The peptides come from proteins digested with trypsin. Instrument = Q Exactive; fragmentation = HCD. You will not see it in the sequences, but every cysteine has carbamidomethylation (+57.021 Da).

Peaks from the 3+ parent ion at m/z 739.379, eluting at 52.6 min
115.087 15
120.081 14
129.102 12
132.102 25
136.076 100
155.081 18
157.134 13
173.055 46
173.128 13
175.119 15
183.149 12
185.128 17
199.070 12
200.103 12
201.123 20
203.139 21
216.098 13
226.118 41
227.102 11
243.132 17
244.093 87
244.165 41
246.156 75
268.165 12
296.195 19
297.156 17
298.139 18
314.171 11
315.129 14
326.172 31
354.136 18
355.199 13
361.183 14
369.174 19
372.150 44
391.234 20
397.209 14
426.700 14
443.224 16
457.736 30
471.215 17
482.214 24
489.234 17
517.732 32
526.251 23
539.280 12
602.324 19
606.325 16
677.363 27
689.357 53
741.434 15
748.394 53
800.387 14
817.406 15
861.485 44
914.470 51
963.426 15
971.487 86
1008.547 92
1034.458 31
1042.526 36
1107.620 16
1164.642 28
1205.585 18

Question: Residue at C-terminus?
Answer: Arginine (R).

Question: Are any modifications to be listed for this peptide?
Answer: None.

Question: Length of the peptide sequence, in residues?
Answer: A total of 21 residues.

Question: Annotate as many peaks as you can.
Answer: y1 +R 175.119, y2 +A 246.156, y3 +D 361.183, y4 +Q 489.234, y5 +L 602.324, y6 +S 689.357, y7 +Q 817.406, y8 +P 914.470, y8^2 457.736, y9 +G 971.487, y10 +A 1042.526, y11 +Y 1205.585, b2 +LS 201.123, y7-NH3 800.387, b3-H2O 296.195, a2 173.128, internal-AGP 226.118, internal-QDA 315.129, internal-PLD 326.172, internal-PLDA 397.209, internal-PLDAE 526.251, Y immonium 136.076

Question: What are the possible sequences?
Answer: LSLATPLDAEYAGPQSLQDAR, probability 99%

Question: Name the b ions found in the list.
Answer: b2.

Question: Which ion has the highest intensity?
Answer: The annotation at m/z 136.076 is Y immonium, which stands for the immonium ion of tyrosine.

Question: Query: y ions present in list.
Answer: y1, y2, y3, y4, y5, y6, y7, y8, y9, y10 and y11.

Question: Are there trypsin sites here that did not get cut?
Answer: Missed cleavages: none.